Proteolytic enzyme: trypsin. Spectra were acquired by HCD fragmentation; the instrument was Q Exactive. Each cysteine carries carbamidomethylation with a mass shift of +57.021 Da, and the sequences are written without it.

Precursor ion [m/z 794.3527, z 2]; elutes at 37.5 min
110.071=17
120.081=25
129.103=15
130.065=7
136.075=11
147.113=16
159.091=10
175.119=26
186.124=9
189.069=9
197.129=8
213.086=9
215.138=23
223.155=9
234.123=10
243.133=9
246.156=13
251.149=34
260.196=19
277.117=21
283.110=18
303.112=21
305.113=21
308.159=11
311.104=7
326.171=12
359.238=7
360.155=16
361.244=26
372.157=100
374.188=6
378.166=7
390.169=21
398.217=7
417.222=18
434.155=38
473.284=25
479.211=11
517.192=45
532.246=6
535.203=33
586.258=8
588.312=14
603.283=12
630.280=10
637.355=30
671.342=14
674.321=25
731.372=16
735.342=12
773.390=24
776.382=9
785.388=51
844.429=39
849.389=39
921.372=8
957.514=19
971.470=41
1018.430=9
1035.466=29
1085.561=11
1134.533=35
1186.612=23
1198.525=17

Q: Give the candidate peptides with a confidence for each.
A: ELM[+15.9949]YWNM[+15.9949]DNLAR
How sure: 99%

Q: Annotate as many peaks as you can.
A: Imm-Y at 136.075, Imm-W at 159.091, y1 at 175.119, a2 at 215.138, b2 at 243.133, y2 at 246.156, b3-CH4SO at 326.171, y3 at 359.238, b3-H2O at 372.157, b3 at 390.169, y4 at 473.284, y5 at 588.312, y6-CH4SO at 671.342, y6 at 735.342, y7-CH4SO at 785.388, y7 at 849.389, y8-CH4SO at 971.470, y8-NH3 at 1018.430, y8 at 1035.466, y9-CH4SO at 1134.533, y9 at 1198.525

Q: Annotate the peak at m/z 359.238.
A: m/z 359.238 is labelled y3, which refers to the last 3 residues (LAR), charge 1+.

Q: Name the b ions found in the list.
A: b2 and b3.

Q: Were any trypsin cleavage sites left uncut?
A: Count: 0.

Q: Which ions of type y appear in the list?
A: y1, y2, y3, y4, y5, y6, y7, y8 and y9.